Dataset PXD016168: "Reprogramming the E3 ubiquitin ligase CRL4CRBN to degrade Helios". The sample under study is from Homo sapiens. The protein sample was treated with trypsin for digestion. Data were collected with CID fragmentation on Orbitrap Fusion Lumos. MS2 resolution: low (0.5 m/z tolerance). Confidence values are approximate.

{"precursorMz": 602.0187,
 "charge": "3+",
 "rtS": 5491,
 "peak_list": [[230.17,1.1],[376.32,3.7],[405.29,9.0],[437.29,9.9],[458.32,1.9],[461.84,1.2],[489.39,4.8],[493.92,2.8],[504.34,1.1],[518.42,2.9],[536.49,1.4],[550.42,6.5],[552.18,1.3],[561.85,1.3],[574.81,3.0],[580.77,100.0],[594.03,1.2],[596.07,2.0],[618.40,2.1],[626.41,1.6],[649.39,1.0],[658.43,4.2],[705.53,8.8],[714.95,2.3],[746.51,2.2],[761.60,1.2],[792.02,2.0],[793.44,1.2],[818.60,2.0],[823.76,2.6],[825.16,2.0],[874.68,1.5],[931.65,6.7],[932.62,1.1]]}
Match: (+229.16)-RPQM(+15.99)DLISELK(+229.16)
Probability correct: 99%
Modifications: a TMT 6/10/11-plex tag on the N-terminus, oxidation on M4 and a TMT 6/10/11-plex tag on K11 | Chemical formula: C73[13C]8H140N18[15N]2O23S | Error: +0.7 ppm | Matched intensity: 29% | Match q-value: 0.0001 | From protein: Formin-like protein 1 (FMNL1, O95466) | Neutral mass: 1803.034 Da
What each peak is:
437.29  b5²⁺
705.53  y4
931.65  y6
550.42  b7²⁺
489.39  y2
658.43  b9²⁺
376.32  y1
493.92  b6²⁺
714.95  b10²⁺
618.40  y3
818.60  y5
596.07  prec-H2O³⁺
932.62  y6 13C